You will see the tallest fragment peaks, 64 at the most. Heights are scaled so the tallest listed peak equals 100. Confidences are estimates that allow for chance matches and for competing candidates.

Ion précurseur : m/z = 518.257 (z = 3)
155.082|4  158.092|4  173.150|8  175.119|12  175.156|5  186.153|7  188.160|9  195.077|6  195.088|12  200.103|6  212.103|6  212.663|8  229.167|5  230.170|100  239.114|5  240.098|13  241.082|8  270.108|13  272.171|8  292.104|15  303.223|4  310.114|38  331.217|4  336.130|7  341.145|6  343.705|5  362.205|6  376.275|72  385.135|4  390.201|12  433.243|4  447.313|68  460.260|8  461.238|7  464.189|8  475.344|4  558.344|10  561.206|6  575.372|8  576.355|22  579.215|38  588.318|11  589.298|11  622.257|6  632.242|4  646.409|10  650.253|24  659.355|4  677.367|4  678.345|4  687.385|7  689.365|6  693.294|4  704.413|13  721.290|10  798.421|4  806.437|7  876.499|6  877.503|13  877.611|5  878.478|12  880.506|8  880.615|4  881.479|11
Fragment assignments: 376.275 -> y1, 447.313 -> y2, 576.355 -> y3, 704.413 -> y4, 195.088 -> b2, 310.114 -> b3, 464.189 -> b5, 579.215 -> b6, 650.253 -> b7, 721.290 -> b8, 558.344 -> y3-H2O, 687.385 -> y4-NH3, 343.705 -> y4-H2O 2+, 292.104 -> b3-H2O, 561.206 -> b6-H2O, 632.242 -> b7-H2O, 622.257 -> a7, 693.294 -> a8, 155.082 -> int(PG), 200.103 -> int(AQ), 270.108 -> int(GDP), 341.145 -> int(PGDA), 385.135 -> int(DPGD), 230.170 -> tag ion
Proposed peptide: HGDPGDAAQQEAK[+229.1629]
Chance of being right: 0.99
Competing matches: none in contention
PTMs: a TMT 6/10/11-plex tag on K13
Elemental formula: C61[13C]4H102N19[15N]O24
Monoisotopic mass: 1551.7480 Da
Explained intensity: 63%
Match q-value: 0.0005
From protein: Programmed cell death protein 5 (Pdcd5, P56812)

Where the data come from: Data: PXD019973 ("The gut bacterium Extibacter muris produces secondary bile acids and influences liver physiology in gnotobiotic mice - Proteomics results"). Sample from Mus musculus. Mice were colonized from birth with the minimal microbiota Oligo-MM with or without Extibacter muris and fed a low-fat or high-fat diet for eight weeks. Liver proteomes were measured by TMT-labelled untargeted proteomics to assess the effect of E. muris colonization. Digestion: trypsin. Measured on Q Exactive HF.